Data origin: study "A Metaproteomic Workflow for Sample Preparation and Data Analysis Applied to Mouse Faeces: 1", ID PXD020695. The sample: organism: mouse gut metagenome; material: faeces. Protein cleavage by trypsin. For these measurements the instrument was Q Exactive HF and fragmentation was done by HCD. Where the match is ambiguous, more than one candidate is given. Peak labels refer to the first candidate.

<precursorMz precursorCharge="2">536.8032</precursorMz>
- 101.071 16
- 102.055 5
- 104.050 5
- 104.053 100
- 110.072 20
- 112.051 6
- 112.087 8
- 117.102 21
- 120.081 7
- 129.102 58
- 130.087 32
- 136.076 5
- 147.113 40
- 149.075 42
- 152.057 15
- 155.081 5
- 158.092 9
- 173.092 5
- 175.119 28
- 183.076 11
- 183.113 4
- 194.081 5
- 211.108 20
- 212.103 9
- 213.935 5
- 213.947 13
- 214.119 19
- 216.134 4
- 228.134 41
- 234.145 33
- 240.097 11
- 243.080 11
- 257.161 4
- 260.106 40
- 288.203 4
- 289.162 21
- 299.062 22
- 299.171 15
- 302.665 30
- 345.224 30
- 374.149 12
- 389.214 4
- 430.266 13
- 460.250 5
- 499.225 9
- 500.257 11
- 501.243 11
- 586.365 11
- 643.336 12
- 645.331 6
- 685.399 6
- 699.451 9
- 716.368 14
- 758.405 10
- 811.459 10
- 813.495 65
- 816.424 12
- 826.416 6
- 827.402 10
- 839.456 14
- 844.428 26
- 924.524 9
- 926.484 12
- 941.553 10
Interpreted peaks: 147.11 y1 | 234.15 y2 | 430.27 y4 | 586.37 y5 | 699.45 y6 | 813.50 y7 | 941.55 y8 | 260.11 b2 | 374.15 b3 | 643.34 b5 | 839.46 b7 | 926.48 b8 | 129.10 y1-H2O | 130.09 y1-NH3 | 216.13 y2-H2O | 924.52 y8-NH3 | 243.08 b2-NH3 | 811.46 a7 | 101.07 imm. Q | 104.05 imm. M | 112.09 imm. R-NH3
Potential peptides:
* MQNLRPVSK (very strong)
Calculated mass: 1071.5859 Da; Precursor mass error: +5.5 ppm; Share of listed intensity explained: 48%; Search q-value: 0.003; Order not shown by the fragments: P6-V7